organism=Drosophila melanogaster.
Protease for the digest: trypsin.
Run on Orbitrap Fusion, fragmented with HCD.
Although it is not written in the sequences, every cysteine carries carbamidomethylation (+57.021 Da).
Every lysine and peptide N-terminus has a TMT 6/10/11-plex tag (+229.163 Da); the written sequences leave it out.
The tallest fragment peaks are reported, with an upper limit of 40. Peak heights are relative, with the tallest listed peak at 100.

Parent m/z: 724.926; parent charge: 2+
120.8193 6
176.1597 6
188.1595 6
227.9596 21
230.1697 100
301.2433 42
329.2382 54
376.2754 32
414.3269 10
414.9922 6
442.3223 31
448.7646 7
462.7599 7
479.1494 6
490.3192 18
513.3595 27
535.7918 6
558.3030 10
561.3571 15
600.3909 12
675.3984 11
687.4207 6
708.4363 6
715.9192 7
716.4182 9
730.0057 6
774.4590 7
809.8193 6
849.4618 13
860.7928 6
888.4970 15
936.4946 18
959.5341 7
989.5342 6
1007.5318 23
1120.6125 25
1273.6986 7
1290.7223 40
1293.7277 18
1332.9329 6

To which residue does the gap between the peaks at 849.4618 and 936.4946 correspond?
The residue matching the gap of 87.0328 is serine (S), residue mass 87.0320.

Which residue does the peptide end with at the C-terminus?
Lysine, symbol K.

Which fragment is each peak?
intact tag at 230.17, a1 at 301.24, b1 at 329.24, y1 at 376.28, a2 at 414.33, b2 at 442.32, y2 at 490.32, b3 at 513.36, y3 at 561.36, b4 at 600.39, y4 at 675.40, b5 at 687.42, precursor-H2O++ at 715.92, precursor-NH3++ at 716.42, b6 at 774.46, y6 at 849.46, b7 at 888.50, y7 at 936.49, b8 at 959.53, y8 at 1007.53, y9 at 1120.61

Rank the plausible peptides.
VIASSSNANK
Chance of being right: 0.99
Alternative assignments: none close